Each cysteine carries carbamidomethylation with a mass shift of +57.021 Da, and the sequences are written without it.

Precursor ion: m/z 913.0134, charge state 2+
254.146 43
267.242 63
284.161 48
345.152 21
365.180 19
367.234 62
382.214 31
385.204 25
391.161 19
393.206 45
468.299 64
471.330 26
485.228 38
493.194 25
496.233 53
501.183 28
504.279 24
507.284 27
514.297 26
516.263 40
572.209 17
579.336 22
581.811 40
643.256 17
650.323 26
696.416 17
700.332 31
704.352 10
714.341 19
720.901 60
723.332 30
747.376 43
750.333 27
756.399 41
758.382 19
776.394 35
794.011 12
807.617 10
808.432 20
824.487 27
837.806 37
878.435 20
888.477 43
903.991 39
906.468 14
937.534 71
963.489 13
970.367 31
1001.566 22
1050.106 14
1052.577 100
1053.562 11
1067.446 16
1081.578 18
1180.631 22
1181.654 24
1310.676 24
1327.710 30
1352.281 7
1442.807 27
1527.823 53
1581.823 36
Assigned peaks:
mz,ion
1052.577,y9
937.534,y8
468.299,y4
367.234,b4-H2O
720.901,y12²⁺
1527.823,y13
888.477,b8
581.811,y10-H2O²⁺
1581.823,y14-NH3
1327.710,y11
1310.676,y11-NH3
1180.631,y10
579.336,y5-H2O
1001.566,b9
391.161,int(FQD)
696.416,y6
Proposed peptides:
- LLASLFQDLQVEALHK (confidence 99%)
Calculated mass: 1824.0145 Da
Precursor error: -1.3 ppm
Matched intensity: 36%
Backbone bonds with an ion: 9 of 15
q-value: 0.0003
Observed mass: 1824.012 Da
Order taken from the database: L1-A3, V11-E12, A13-K16

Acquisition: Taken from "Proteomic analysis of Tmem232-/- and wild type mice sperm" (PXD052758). Organism: Mus musculus. Conditions of this sample: material: sperm from caudal epididymis; time: 8 weeks old; multiplexed genotypes: Tmem232 knockout and wild type. Proteins were proteolysed with trypsin. For these measurements the instrument was timsTOF Pro. These are deconvoluted peaks, so an ion of higher charge, the precursor included, can appear at its 1+ m/z.